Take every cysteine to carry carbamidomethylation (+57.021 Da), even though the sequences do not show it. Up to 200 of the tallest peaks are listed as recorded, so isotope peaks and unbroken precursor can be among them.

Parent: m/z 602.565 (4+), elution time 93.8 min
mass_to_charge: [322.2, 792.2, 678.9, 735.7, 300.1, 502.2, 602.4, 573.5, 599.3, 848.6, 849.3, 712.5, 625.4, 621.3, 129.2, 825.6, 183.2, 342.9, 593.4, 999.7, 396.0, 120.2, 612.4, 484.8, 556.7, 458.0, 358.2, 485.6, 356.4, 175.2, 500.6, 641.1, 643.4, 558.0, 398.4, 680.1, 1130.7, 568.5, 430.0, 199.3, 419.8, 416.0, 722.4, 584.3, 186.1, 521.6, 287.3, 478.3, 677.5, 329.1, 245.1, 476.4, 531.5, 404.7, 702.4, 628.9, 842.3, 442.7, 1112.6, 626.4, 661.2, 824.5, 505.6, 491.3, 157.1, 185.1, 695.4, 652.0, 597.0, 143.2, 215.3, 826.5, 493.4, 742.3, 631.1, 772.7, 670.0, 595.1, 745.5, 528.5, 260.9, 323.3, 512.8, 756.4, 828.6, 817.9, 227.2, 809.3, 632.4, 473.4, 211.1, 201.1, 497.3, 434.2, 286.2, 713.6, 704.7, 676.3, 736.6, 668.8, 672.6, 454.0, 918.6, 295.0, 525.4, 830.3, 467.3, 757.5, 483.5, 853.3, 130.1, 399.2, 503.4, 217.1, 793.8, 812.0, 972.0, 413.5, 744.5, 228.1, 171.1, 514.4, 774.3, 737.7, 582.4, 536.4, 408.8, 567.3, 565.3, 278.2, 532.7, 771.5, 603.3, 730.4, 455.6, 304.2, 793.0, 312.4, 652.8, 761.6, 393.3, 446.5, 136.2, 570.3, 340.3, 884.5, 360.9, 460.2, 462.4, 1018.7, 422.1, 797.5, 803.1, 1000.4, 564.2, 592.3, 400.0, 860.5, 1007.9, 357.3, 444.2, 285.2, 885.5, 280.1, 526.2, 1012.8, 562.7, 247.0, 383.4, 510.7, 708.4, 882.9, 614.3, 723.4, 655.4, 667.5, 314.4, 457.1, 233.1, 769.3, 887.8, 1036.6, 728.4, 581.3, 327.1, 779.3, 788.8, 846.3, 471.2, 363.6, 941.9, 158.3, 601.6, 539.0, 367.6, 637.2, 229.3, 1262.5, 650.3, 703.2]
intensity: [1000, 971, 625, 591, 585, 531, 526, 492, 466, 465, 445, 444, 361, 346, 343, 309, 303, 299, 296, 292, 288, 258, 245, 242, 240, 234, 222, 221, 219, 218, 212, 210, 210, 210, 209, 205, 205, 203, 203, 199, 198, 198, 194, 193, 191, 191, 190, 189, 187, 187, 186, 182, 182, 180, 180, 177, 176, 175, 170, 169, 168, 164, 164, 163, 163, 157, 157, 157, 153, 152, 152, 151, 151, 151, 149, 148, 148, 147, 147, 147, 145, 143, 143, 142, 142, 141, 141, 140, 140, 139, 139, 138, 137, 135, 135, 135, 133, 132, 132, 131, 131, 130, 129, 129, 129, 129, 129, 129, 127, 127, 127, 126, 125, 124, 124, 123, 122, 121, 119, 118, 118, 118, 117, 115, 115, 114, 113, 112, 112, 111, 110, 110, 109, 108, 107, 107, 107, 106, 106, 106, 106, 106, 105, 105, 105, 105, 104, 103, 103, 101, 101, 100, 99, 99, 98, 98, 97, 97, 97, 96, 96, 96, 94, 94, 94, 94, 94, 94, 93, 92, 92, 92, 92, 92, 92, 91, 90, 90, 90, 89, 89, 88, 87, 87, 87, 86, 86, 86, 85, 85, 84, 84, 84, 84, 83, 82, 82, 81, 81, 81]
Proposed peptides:
- AKTSNPLILLDEIDKMGMDFR [99%]
Modifications: none
Chemical formula: C105H175N27O33S2
Matched intensity: 26%
Bond coverage: 14 of 20
Measured neutral mass: 2406.231 Da
Stretches of unproven order: A1-N5, G17-D19
Fragment annotation: immonium F (120.2), y1 (175.2), b2-17 (183.2), b6^2+ (300.1), y2 (322.2), b5 (502.2), b5 isotope (503.4), b6 (599.3), y10^2+ (621.3), y5 (625.4), y5 isotope (626.4), y11^2+ (678.9), b7 (712.5), b7 isotope (713.6), y12^2+ (735.7), y6 (756.4), y13^2+ (792.2), b8 (825.6), b8 isotope (826.5), y14^2+ (848.6), y7 (884.5), y8 (999.7), y9 (1112.6)

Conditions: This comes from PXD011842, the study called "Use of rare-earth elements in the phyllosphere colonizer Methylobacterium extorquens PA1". Organism(s): Methylorubrum extorquens PA1. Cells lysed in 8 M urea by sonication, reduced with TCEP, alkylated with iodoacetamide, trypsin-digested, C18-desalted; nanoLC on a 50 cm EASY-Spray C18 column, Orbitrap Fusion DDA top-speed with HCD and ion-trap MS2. Sample conditions: strain: PA1; material: bacterial cells. Protease for the digest: trypsin. MS/MS on Orbitrap Fusion, fragmentation by HCD. Fragments were measured at unit resolution, so match them within 0.5 m/z.